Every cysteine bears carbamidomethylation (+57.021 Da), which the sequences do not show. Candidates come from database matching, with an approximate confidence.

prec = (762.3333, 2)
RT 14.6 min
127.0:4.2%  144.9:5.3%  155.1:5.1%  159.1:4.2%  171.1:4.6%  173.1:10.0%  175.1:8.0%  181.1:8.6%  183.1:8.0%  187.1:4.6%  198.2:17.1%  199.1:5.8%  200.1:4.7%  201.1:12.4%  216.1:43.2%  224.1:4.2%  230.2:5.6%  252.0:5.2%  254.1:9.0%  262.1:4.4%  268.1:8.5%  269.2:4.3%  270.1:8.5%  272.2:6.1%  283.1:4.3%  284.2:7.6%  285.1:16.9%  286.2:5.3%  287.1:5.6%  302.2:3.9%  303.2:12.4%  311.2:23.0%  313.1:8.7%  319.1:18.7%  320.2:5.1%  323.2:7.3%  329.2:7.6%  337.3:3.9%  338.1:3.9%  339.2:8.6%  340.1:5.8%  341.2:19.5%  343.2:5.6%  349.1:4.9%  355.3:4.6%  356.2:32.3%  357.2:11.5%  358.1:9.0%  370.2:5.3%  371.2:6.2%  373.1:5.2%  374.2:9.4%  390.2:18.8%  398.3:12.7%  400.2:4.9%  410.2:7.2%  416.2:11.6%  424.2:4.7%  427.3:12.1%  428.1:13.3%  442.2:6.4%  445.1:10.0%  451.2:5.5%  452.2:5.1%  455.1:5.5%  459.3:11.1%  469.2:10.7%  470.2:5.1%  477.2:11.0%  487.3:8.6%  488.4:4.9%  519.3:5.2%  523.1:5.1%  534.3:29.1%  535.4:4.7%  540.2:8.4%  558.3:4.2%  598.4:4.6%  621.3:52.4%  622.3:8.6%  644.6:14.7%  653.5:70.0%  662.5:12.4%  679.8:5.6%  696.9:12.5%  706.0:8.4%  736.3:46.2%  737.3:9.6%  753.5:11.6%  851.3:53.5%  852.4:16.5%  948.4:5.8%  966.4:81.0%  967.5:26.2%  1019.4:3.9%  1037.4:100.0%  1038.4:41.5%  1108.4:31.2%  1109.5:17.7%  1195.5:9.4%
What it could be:
* ISQSAADDDSGSAGSR [near certain, 99%]
Theoretical neutral mass: 1522.6496 Da
Error: +1.6 ppm
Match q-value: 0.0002
Fragment matches: 173.1 [a2]; 175.1 [y1]; 183.1 [b2-H2O]; 201.1 [b2]; 262.1 [y2]; 302.2 [y3-NH3]; 311.2 [b3-H2O]; 319.1 [y3]; 329.2 [b3]; 373.1 [y4-NH3]; 390.2 [y4]; 416.2 [b4]; 469.2 [b5-H2O]; 477.2 [y5]; 487.3 [b5]; 519.3 [y11^2]; 534.3 [y6]; 535.4 [y6+i]; 540.2 [b6-H2O]; 558.3 [b6]; 598.4 [y13^2]; 621.3 [y7]; 622.3 [y7+i]; 653.5 [y14-H2O^2]; 662.5 [y14^2]; 706.0 [y15^2]; 736.3 [y8]; 737.3 [y8+i]; 753.5 [precursor-H2O^2]; 851.3 [y9]; 852.4 [y9+i]; 948.4 [y10-H2O]; 966.4 [y10]; 967.5 [y10+i]; 1037.4 [y11]; 1038.4 [y11+i]; 1108.4 [y12]; 1109.5 [y12+i]; 1195.5 [y13]

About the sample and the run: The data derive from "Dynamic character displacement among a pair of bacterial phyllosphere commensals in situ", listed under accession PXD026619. Organisms in this study: Rhizobium sp. Leaf68 and Sphingomonas sp. Leaf257. The peptides come from proteins digested with trypsin. MS instrument: Orbitrap Fusion | fragmentation: HCD. Low-resolution MS/MS; allow 0.5 m/z on fragment masses.